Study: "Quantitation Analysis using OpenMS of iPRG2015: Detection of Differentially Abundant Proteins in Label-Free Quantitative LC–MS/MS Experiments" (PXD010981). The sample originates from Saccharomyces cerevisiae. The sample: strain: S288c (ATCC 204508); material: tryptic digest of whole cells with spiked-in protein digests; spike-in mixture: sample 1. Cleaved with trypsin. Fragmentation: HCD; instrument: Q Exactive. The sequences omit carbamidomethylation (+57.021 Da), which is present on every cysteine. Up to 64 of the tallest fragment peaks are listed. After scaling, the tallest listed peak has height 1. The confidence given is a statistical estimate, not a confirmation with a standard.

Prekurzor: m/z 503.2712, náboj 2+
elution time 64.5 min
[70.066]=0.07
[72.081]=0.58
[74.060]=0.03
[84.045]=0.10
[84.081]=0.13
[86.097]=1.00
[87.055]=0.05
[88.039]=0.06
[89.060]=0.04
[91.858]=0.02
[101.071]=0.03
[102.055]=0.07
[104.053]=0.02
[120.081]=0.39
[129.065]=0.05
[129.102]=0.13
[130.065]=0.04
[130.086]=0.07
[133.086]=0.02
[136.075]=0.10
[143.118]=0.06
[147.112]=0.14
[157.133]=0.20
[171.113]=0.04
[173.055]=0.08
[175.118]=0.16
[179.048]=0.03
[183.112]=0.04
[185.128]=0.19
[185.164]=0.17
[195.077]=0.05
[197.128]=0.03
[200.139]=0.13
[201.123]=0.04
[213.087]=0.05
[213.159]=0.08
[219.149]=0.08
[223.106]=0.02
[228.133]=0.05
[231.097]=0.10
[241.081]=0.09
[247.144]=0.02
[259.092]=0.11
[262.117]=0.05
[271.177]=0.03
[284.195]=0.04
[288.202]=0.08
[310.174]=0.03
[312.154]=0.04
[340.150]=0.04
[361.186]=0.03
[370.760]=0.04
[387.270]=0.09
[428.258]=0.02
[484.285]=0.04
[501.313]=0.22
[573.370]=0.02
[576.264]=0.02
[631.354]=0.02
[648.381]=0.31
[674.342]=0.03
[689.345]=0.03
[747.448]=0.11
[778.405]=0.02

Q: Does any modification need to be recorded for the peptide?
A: Negative.

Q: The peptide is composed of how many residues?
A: The peptide has 8 residues.

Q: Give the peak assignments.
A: 72.08 -> immonium V, 84.05 -> immonium E-H2O, 86.10 -> immonium L/I, 87.06 -> immonium N, 102.06 -> a1, 120.08 -> immonium F, 175.12 -> y1, 185.16 -> int VI-CO, 213.16 -> int VI, 219.15 -> int VF-CO, 231.10 -> a2, 241.08 -> b2-H2O, 247.14 -> int VF, 259.09 -> b2, 262.12 -> int FN, 271.18 -> y2-NH3, 288.20 -> y2, 340.15 -> b3-H2O, 361.19 -> int VFN, 387.27 -> y3, 484.29 -> y4-NH3, 501.31 -> y4, 631.35 -> y5-NH3, 648.38 -> y5, 747.45 -> y6

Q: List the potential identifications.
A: EEVFNVIR, confident, 99%